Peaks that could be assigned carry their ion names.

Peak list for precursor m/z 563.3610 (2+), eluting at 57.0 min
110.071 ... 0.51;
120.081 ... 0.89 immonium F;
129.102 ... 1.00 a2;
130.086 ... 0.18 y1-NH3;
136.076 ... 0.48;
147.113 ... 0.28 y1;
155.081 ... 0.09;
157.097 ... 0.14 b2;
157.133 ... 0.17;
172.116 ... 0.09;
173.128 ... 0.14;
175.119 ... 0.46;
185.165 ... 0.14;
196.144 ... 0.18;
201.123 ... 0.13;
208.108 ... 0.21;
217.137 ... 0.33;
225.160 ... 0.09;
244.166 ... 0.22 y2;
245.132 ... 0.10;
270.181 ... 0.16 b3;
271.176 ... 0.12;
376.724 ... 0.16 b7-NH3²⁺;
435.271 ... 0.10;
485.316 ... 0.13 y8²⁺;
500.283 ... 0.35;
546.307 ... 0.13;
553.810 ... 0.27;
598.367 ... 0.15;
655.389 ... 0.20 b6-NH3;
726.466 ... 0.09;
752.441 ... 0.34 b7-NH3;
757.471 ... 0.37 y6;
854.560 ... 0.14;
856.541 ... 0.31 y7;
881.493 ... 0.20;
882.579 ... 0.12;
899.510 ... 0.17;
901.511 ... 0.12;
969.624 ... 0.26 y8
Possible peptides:
1. GVLVFRPLPK, 0.99
Mods: none
Formula: C55H92N14O11
Calculated mass: 1124.7070 Da
Error: +0.4 ppm
Share of listed intensity explained: 48%
Observed mass: 1124.707 Da
Specificity: one end was not made by the enzyme
Residues the ladder does not order: G1-V2, F5-L8

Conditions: The protease used was trypsin. The measurements used Orbitrap Exploris 480 as the mass spectrometer and HCD for fragmentation.